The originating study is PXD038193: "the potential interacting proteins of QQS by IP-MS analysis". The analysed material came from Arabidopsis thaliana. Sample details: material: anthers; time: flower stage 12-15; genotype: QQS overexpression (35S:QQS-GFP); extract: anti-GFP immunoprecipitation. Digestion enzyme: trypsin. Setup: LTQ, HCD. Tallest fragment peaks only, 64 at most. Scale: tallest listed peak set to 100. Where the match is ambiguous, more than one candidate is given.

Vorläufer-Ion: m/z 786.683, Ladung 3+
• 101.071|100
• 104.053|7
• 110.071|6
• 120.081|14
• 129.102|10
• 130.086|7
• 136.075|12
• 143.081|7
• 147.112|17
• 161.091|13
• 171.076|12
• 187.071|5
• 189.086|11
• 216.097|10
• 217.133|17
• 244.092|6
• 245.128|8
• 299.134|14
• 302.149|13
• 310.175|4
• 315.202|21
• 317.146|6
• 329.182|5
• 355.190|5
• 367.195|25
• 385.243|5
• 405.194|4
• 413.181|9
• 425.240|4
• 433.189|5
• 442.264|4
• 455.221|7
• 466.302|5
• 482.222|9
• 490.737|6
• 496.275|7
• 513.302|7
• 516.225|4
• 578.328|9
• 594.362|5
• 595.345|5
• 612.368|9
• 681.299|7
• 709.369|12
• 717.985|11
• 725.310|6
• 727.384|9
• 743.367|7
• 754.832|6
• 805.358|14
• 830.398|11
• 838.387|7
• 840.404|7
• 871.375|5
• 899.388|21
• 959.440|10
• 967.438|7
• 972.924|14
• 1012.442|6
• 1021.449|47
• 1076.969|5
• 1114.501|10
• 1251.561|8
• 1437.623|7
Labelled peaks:
101.07  imm. Q
104.05  imm. M
110.07  imm. H
120.08  imm. F
129.10  y1-H2O
130.09  y1-NH3
136.08  imm. Y
147.11  y1
161.09  a2
171.08  b2-H2O
187.07  int. GE
189.09  b2
216.10  int. SQ
217.13  int. PF-CO
244.09  int. NE
245.13  int. PF
299.13  b3-H2O
302.15  int. PFG
310.18  y2
317.15  b3
367.20  y3
433.19  int. PFGM
482.22  y4
681.30  y18^3+
725.31  y6
754.83  y13^2+
805.36  y14^2+
838.39  y7
899.39  y16^2+
967.44  y8
972.92  y17^2+
1012.44  y18-H2O^2+
1021.45  y18^2+
1076.97  y19-NH3^2+
1114.50  y9
1251.56  y10
1437.62  y12
Possible identities: {"TSQPFGMTAGEHFELNEDGYK": "secure"}
Mods: none
Bond coverage: 16 of 20
Order not shown by the fragments: T1-S2, G6-M7, G10-E11, N16-E17